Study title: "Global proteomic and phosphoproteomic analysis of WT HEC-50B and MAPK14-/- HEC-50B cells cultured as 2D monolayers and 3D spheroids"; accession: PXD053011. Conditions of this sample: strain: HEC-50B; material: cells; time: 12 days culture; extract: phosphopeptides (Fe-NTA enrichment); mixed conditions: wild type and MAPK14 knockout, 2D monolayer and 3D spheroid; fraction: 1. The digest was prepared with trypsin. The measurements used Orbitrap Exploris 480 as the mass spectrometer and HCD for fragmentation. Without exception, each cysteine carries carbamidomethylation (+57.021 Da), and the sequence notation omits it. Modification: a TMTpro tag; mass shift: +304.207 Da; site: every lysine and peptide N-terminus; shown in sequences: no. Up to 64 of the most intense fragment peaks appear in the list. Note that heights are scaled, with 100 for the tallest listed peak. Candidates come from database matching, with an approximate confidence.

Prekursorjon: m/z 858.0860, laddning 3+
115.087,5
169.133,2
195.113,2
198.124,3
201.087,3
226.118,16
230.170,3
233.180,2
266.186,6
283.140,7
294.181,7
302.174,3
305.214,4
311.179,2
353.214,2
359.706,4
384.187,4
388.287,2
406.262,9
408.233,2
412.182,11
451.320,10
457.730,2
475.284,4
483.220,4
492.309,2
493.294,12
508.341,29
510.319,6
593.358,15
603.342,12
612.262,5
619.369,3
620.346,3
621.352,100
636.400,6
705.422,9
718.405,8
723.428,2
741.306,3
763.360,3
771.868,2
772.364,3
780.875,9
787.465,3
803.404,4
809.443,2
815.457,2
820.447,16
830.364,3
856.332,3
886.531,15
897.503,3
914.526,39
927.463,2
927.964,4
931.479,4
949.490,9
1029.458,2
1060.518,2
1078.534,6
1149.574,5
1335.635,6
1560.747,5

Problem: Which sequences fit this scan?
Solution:
1) TSQPPVPQGEAEEDS[+79.9663]QGK, 0.99

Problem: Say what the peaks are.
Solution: 195.113 int PP | 198.124 int QP-CO | 201.087 int EA | 226.118 int QP | 283.140 int PQG | 294.181 int PPV | 305.214 whole tag | 353.214 y4-H3PO4++ | 406.262 b1+ | 412.182 int PQGE | 451.320 y1+ | 475.284 b2-H2O+ | 483.220 int PQGEA | 493.294 b2+ | 508.341 y2+ | 593.358 a3+ | 603.342 b3-H2O+ | 612.262 int PQGEAE | 619.369 y3-NH3+ | 621.352 b3+ | 636.400 y3+ | 705.422 y4-H3PO4+ | 718.405 b4+ | 780.875 y12-H3PO4++ | 787.465 a5+ | 803.404 y4+ | 815.457 b5+ | 820.447 y5-H3PO4+ | 886.531 a6+ | 897.503 b6-NH3+ | 914.526 b6+ | 927.463 y15-H3PO4++ | 927.964 y15-H3PO4++ iso1 | 949.490 y6-H3PO4+ | 1029.458 y6-H2O+ | 1078.534 y7-H3PO4+ | 1149.574 y8-H3PO4+ | 1335.635 y10-H3PO4+ | 1560.747 y12-H3PO4+